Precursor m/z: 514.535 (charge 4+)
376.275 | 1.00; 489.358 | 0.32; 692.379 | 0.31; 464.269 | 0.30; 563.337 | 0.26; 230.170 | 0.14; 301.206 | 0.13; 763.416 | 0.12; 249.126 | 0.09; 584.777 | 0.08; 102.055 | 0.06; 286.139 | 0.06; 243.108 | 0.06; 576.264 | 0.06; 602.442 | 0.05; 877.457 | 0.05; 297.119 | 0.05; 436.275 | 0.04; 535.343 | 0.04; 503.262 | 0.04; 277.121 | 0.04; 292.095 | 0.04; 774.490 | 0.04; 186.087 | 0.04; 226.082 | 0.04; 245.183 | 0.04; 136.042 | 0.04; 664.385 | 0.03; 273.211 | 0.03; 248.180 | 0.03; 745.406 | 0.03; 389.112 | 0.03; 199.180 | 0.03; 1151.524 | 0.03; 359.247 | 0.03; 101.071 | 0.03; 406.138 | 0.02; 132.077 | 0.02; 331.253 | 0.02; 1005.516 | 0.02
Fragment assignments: y1 at 376.275, y2 at 489.358, y2²⁺ at 245.183, y3 at 602.442, y5 at 774.490, b1 at 301.206, b2 at 464.269, b3 at 563.337, b4 at 692.379, b5 at 763.416, b6 at 877.457, b7 at 1005.516, y1-NH3 at 359.247, b5-H2O at 745.406, b8-NH3 at 1151.524, a1 at 273.211, a2 at 436.275, a3 at 535.343, a4 at 664.385, int AN at 186.087, int NQ at 243.108, int M(+31.99)L-CO at 249.126, int M(+31.99)L at 277.121, int LGD at 286.139, int QM(+31.99) at 292.095, int NQM(+31.99) at 406.138, immonium Q at 101.071, immonium E at 102.055, intact tag at 230.170
Putative peptide: (+229.16)-AYVEANQM(+31.99)LGDLIK(+229.16)
Certainty: 90%
Runners-up: nothing close
Modified residues: a TMT 6/10/11-plex tag on the N-terminus, dioxidation on M8 and a TMT 6/10/11-plex tag on K14; Molecular formula: C85[13C]8H153N19[15N]2O28S; Intensity explained: 89%; Bond coverage: 11 of 13; Measured neutral mass: 2054.111 Da; Stretches of unproven order: M8-L9, G10-D11

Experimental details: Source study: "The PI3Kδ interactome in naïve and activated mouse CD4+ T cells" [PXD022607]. Species of origin: Mus musculus. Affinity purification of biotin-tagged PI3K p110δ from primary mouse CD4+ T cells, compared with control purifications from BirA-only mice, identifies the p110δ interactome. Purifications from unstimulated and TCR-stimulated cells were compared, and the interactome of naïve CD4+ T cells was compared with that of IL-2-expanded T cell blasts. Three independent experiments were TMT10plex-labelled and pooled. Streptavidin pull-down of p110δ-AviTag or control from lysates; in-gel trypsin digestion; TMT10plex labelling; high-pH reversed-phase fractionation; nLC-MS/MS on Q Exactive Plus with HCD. The enzyme used for digestion was trypsin. Measured on Q Exactive Plus (HCD).